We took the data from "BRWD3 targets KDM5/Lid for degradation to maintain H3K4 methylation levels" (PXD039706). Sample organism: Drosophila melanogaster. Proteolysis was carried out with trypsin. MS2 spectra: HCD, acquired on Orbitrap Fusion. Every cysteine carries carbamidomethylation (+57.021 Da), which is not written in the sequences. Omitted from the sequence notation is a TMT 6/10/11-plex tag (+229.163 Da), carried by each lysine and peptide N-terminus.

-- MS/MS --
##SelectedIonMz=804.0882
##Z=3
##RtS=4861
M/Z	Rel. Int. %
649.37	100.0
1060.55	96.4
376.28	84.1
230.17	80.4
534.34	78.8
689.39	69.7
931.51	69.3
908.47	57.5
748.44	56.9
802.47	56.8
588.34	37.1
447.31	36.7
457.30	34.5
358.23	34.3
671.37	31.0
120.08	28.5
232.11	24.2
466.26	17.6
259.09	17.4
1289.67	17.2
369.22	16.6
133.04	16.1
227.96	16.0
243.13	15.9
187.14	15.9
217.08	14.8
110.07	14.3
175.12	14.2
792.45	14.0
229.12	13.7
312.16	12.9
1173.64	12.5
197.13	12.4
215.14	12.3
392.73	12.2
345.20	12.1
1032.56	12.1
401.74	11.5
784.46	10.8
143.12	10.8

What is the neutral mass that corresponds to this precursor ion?
That works out to 2409.243 Da: (m/z − 1.00728) × 3.

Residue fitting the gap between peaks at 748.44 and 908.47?
The distance between the peaks is 160.03, which fits the residue mass of cysteine (C) with carbamidomethylation, 160.03.

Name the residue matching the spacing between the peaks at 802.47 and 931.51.
The match is glutamate (E): gap 129.04, residue mass 129.04.

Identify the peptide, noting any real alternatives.
#1 QVMTLEEIDTLCVDSAK 99%

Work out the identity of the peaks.
y4 = 649.37, b7 = 1060.55, y1 = 376.28, intact tag = 230.17, y3 = 534.34, b4 = 689.39, b6 = 931.51, y6 = 908.47, y5 = 748.44, b5 = 802.47, b3 = 588.34, y2 = 447.31, b2 = 457.30, b1 = 358.23, b4-H2O = 671.37, int(EE) = 259.09, imm(C(cam)) = 133.04, int(LE) = 243.13, int(TL-CO) = 187.14, int(DT) = 217.08, int(ID) = 229.12, b8 = 1173.64, int(TL-H2O) = 197.13, int(TL) = 215.14, a7 = 1032.56, b5-H2O = 784.46

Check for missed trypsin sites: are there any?
Zero.

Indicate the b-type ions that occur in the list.
b1, b2, b3, b4, b5, b6, b7 and b8.